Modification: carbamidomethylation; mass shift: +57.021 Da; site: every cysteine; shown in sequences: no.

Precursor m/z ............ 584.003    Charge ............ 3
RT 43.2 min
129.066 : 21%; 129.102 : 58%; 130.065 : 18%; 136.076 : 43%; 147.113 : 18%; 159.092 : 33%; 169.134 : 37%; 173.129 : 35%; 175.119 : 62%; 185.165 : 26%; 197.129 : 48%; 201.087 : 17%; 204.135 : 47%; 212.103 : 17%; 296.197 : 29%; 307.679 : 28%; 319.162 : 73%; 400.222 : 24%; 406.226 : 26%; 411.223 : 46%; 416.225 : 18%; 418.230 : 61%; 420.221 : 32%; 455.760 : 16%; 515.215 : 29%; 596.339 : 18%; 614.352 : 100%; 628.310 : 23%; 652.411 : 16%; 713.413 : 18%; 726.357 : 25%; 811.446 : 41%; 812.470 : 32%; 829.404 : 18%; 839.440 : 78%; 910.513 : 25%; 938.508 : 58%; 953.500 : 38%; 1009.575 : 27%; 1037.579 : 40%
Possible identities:
1) AGETRPNLVVVPVVN[Deamidated]GK, probability 99%
Modified residues: deamidation on N15; Chemical formula: C77H132N22O24; Monoisotopic mass: 1748.9785 Da; Intensity explained: 66%; Stretches of unproven order: A1-G2, E3-N7, P12-V13
Identified fragments: y6+ (614.35), b8+ (839.44), y3+ (319.16), y4+ (418.23), y1-H2O+ (129.10), b9+ (938.51), internal VP (197.13), y2+ (204.14), internal PVVN[Deamidated] (411.22), a8+ (811.45), b10+ (1037.58), internal VP-CO (169.13), b8++ (420.22), internal VVP (296.20), y6++ (307.68), a10+ (1009.58), a9+ (910.51), b7+ (726.36), y4-H2O+ (400.22), b2+ (129.07), y1+ (147.11), internal PN (212.10)

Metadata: Species of origin: Streptomyces peucetius subsp. caesius. Digestion of the proteins employed trypsin. Fragmentation: HCD; instrument: Q Exactive HF.